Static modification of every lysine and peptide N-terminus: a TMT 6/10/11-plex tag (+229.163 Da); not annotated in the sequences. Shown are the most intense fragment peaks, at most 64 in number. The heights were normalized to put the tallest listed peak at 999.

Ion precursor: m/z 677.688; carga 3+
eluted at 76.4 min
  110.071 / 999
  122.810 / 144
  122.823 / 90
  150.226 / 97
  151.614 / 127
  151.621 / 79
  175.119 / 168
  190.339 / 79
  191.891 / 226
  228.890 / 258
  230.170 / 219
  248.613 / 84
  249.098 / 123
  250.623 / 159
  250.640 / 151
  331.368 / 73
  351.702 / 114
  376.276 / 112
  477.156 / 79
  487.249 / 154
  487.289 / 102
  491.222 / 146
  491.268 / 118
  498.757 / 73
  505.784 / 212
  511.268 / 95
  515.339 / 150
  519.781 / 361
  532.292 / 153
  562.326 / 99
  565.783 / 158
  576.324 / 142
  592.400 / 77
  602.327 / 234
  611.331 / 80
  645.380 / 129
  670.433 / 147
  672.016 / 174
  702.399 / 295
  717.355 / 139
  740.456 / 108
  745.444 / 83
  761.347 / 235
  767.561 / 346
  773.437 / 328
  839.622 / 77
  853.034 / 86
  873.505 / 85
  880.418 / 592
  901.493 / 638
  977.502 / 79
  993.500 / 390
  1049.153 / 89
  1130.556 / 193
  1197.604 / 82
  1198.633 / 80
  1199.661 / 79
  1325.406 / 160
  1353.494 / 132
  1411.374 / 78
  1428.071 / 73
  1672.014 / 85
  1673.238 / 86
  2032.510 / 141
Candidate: TSNLGAQHLYDQIGER
Probability correct: 0.99
Not ruled out: none close
PTMs: only the fixed ones
Molecular formula: C84[13C]4H140N25[15N]O29
Calculated monoisotopic mass: 2030.0384 Da
Share of listed intensity explained: 51%
Ion assignments:
  110.071 / 999 (immonium H)
  122.810 / 144 (?)
  122.823 / 90 (?)
  150.226 / 97 (?)
  151.614 / 127 (?)
  151.621 / 79 (?)
  175.119 / 168 (y1)
  190.339 / 79 (?)
  191.891 / 226 (?)
  228.890 / 258 (?)
  230.170 / 219 (whole tag)
  248.613 / 84 (?)
  249.098 / 123 (?)
  250.623 / 159 (?)
  250.640 / 151 (?)
  331.368 / 73 (?)
  351.702 / 114 (?)
  376.276 / 112 (?)
  477.156 / 79 (?)
  487.249 / 154 (?)
  487.289 / 102 (?)
  491.222 / 146 (?)
  491.268 / 118 (?)
  498.757 / 73 (?)
  505.784 / 212 (?)
  511.268 / 95 (b8-NH3²⁺)
  515.339 / 150 (?)
  519.781 / 361 (b8²⁺)
  532.292 / 153 (b3)
  562.326 / 99 (?)
  565.783 / 158 (y9²⁺)
  576.324 / 142 (b9²⁺)
  592.400 / 77 (?)
  602.327 / 234 (y5)
  611.331 / 80 (?)
  645.380 / 129 (b4)
  670.433 / 147 (?)
  672.016 / 174 (precursor-NH3³⁺)
  702.399 / 295 (b5)
  717.355 / 139 (y6)
  740.456 / 108 (?)
  745.444 / 83 (a6)
  761.347 / 235 (?)
  767.561 / 346 (?)
  773.437 / 328 (b6)
  839.622 / 77 (?)
  853.034 / 86 (?)
  873.505 / 85 (a7)
  880.418 / 592 (y7)
  901.493 / 638 (b7)
  977.502 / 79 (?)
  993.500 / 390 (y8)
  1049.153 / 89 (?)
  1130.556 / 193 (y9)
  1197.604 / 82 (?)
  1198.633 / 80 (?)
  1199.661 / 79 (?)
  1325.406 / 160 (?)
  1353.494 / 132 (?)
  1411.374 / 78 (?)
  1428.071 / 73 (?)
  1672.014 / 85 (?)
  1673.238 / 86 (?)
  2032.510 / 141 (?)

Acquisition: Source species: Lacticaseibacillus rhamnosus. Experimental condition: strain: BS-Pro-8 (KCTC 15876BP); material: bacterial vesicles (extracellular vesicles and cell-derived vesicles, pooled); method: TMT 6-plex, nano-LC C18, Orbitrap Exploris 480; tmt channels: extracellular vesicles and cell-derived vesicles. Proteins were digested with trypsin. For these spectra the fragmentation method was HCD.